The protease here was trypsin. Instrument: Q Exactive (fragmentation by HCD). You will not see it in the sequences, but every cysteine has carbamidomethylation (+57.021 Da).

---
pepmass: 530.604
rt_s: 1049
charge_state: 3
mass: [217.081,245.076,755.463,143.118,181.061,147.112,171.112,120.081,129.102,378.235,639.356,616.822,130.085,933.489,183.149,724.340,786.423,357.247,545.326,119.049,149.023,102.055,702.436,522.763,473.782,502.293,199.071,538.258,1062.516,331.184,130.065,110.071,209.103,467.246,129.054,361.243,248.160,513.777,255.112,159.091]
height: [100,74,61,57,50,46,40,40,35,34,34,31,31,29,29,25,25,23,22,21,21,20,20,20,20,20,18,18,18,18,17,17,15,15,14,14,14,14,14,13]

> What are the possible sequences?
DEIGLEFFHNQLK
Est. probability: 99%

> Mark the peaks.
immonium E = 102.055, immonium H = 110.071, immonium F = 120.081, y(1)-H2O = 129.102, y(1)-NH3 = 130.085, internal IG-CO = 143.118, y(1) = 147.112, internal IG = 171.112, a(2) = 217.081, b(2) = 245.076, y(7)++ = 467.246, y(4) = 502.293, y(8)-H2O++ = 522.763, y(10)++ = 616.822, y(5) = 639.356, y(6) = 786.423, y(7) = 933.489
Likely also present: AHTLDWLPITSPIK, 3+, precursor 531.30. Ions: b(2) = 209.103, y(3) = 357.247, b(5) = 538.258, y(5) = 545.326, b(6) = 724.340, y(7) = 755.463